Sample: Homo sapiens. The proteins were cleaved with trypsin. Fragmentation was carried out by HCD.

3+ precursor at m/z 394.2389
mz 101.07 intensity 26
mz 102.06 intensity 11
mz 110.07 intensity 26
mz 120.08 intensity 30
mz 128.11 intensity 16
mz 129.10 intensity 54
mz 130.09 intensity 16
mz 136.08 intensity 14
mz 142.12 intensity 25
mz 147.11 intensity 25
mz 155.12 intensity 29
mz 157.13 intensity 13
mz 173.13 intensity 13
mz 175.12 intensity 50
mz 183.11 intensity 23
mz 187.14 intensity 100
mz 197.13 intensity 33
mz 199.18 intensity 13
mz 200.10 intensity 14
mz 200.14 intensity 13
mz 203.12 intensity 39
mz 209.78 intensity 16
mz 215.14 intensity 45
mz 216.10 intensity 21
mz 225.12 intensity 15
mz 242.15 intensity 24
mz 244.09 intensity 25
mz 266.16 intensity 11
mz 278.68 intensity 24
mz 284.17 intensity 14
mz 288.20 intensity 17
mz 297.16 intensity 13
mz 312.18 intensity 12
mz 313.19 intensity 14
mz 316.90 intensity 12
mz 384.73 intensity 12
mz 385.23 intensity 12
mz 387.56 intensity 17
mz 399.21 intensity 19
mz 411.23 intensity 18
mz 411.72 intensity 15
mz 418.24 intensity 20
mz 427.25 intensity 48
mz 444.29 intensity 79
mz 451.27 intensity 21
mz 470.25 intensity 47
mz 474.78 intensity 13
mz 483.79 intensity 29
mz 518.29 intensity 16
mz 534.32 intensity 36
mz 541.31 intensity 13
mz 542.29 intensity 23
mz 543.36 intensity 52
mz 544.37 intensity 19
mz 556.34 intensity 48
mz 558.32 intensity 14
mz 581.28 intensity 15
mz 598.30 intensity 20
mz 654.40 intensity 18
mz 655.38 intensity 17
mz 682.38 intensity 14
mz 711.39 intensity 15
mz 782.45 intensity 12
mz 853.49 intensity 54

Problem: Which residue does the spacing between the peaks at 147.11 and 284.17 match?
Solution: Between the peaks lies a gap of 137.06, matching histidine (H), for which the residue mass is 137.06.

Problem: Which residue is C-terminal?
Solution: Lysine (K)

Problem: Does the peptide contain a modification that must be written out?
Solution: Modifications to report: none.

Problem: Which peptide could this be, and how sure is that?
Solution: {"LTIAQIKEHK": "99%"}

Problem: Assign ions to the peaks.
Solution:
imm. Q 101.07
imm. E 102.06
imm. H 110.07
y1-18 129.10
y1-17 130.09
y1 147.11
a2 187.14
b2-18 197.13
b2 215.14
y2-18 266.16
y2 284.17
int(IAQ) 313.19
y7-18^2+ 418.24
y7^2+ 427.25
y8-18^2+ 474.78
y8^2+ 483.79
y9^2+ 534.32
y4 541.31
y6 782.45
y7 853.49

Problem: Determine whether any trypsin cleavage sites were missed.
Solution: Number missed: 1, directly after K7.

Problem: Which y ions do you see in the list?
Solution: y1, y2, y4, y6, y7, y8 and y9.

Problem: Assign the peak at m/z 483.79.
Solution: m/z 483.79 represents y8^2+, namely the last 8 residues (IAQIKEHK), charge 2+.

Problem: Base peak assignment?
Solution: The ion at m/z 187.14 is a2, corresponding to the first 2 residues (LT), charge 1+, minus CO.